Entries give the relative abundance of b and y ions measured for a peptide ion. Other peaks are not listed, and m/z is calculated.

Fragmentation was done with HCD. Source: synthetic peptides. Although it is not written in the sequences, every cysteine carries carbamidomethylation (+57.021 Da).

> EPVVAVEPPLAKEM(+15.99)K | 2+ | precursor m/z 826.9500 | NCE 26
(147.113,1.2) y1; (227.103,2.2) b2; (294.148,4.5) y2;
(326.171,7.7) b3; (423.191,2.7) y3; (425.239,13.4) b4;
(465.260,4.2) y8 2+; (496.277,18.9) b5; (529.781,1.1) y9 2+;
(551.286,3.8) y4; (579.315,2.1) y10 2+; (595.345,18.5) b6;
(614.834,5.8) y11 2+; (622.323,3.0) y5; (664.368,9.6) y12 2+;
(680.380,0.8) b13 2+; (713.902,3.7) y13 2+; (724.388,26.5) b7;
(735.407,0.4) y6; (753.897,1.1) b14 2+; (762.429,7.6) y14 2+;
(821.440,0.5) b8; (832.460,5.2) y7; (929.512,100.0) y8;
(1031.577,0.8) b10; (1058.555,35.4) y9; (1102.614,1.0) b11;
(1157.623,26.3) y10; (1228.661,29.5) y11; (1327.729,8.6) y12;
(1359.752,1.6) b13; (1426.797,1.8) y13; (1506.787,0.6) b14

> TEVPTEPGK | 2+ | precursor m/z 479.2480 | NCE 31
(147.113,8.5) y1; (204.134,4.6) y2; (231.098,100.0) b2;
(301.187,37.6) y3; (314.669,17.0) y6 2+; (330.166,13.5) b3;
(364.203,3.6) y7 2+; (427.219,2.9) b4; (430.230,4.4) y4;
(531.277,5.8) y5; (628.330,90.9) y6; (727.398,27.7) y7

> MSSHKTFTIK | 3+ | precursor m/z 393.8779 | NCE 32
(147.113,100.0) y1; (219.080,5.8) b2; (260.197,26.5) y2;
(361.245,16.2) y3; (437.761,54.0) y7 2+; (481.277,19.5) y8 2+;
(508.313,16.2) y4; (524.793,40.4) y9 2+; (609.361,37.4) y5;
(737.456,40.0) y6; (874.515,5.5) y7